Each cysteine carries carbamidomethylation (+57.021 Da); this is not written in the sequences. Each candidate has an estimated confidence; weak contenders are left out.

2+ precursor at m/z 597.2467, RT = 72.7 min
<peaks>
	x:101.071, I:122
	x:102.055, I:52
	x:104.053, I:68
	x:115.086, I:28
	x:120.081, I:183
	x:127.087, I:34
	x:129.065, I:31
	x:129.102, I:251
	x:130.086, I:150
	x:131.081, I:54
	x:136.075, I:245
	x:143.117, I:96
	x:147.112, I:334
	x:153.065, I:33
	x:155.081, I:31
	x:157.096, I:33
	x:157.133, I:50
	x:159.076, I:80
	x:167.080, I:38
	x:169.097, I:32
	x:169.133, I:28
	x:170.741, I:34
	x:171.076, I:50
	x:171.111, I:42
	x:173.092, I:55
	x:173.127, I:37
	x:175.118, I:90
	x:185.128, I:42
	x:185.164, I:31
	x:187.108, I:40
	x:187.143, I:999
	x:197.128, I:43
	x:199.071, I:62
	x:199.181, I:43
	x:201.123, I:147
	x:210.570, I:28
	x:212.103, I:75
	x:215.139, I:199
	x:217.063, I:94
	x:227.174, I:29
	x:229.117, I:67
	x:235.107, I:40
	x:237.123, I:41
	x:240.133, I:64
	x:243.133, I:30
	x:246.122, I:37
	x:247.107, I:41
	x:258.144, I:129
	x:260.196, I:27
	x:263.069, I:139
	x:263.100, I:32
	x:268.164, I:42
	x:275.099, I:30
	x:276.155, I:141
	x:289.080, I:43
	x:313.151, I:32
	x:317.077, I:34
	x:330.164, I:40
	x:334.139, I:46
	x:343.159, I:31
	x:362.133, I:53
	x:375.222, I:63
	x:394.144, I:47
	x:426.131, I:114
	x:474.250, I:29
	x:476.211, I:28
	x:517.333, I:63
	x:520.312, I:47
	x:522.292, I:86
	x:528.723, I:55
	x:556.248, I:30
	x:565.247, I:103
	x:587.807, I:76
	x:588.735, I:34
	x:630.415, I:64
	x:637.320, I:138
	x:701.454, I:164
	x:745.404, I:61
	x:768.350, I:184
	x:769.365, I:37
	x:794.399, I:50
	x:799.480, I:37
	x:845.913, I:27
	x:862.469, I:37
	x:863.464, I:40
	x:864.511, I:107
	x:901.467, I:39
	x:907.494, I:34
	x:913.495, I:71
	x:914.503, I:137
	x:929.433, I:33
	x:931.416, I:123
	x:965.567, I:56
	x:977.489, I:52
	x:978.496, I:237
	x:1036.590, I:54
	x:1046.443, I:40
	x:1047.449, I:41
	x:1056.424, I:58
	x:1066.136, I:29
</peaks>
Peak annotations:
102.055 → immonium E
104.053 → immonium M
120.081 → immonium F
129.102 → y1-H2O
130.086 → y1-NH3
136.075 → immonium Y
147.112 → y1
199.071 → b2-CH4SO
258.144 → y2-H2O
263.069 → b2
276.155 → y2
362.133 → b3-CH4SO
375.222 → y3
394.144 → int. MDF
426.131 → b3
522.292 → y4
565.247 → prec-CH4SO²⁺
588.735 → prec-NH3²⁺
637.320 → y5
768.350 → y6
931.416 → y7
1046.443 → y8
1047.449 → y8+i
Candidates, best first:
#1 M[Oxidation]DYMDFVEK (0.99)
Modified residues: oxidation on M1 | Mass error: +0.7 ppm | Matched intensity: 35% | Backbone bonds with an ion: 8 of 8 | Protein: glucose-1-phosphate adenylyltransferase (AXG93_4080s1120, A0A176VWH1) | Protein positions: 287-295 | Protein's organism: Marchantia polymorpha | Precursor neutral mass: 1192.479 Da | Stretches of unproven order: none
Further peaks fit a co-eluting peptide: ASATYALGTLVK, 2+, precursor 597.84. Ions: b2 159.076, y5 517.333, y6 630.415, y7 701.454, y8 864.511, y9 965.567

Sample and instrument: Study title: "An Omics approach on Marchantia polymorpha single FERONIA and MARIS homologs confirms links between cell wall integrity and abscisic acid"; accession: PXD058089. Biological source: Marchantia polymorpha. Sample conditions: run type: fraction series; material: thallus with rhizoids; pooled conditions: Tak-1, Tak-2, Mpfer-1, Mpmri-1; extract: strong cation exchange fractionation; fraction: SCX fraction 6. The digesting enzyme was trypsin. Instrument = Q Exactive Plus; fragmentation = HCD.